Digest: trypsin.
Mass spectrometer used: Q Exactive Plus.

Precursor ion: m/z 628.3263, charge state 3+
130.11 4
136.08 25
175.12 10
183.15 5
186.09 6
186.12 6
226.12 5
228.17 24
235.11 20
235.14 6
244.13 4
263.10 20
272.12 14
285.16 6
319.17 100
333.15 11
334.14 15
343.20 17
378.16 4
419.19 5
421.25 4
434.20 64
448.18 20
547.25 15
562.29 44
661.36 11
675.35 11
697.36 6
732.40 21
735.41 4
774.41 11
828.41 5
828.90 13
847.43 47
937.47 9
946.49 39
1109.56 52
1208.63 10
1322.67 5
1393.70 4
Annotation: 175.12 [y1], 319.17 [y3], 434.20 [y4], 562.29 [y5], 661.36 [y6], 732.40 [y7], 847.43 [y8], 946.49 [y9], 1109.56 [y10], 1208.63 [y11], 1322.67 [y12], 1393.70 [y13], 697.36 [y13^2], 828.41 [y15^2], 228.17 [b2], 343.20 [b3], 675.35 [b6], 774.41 [b7], 937.47 [b8], 186.09 [int. AN], 235.11 [int. DF-CO], 244.13 [int. KD], 263.10 [int. DF], 285.16 [int. ANV], 333.15 [int. FAN], 334.14 [int. DFA], 378.16 [int. YVD], 136.08 [Y immonium]
First choice: VKDFANVYVDAVKDSGR
ID confidence: very high
Modified residues: none; Formula: C83H131N23O27; Calculated mass: 1881.9585 Da; Precursor error: -0.7 ppm; Share of listed intensity explained: 86%; Precursor neutral mass: 1881.957 Da; Residues the ladder does not order: V1-K2, S15-G16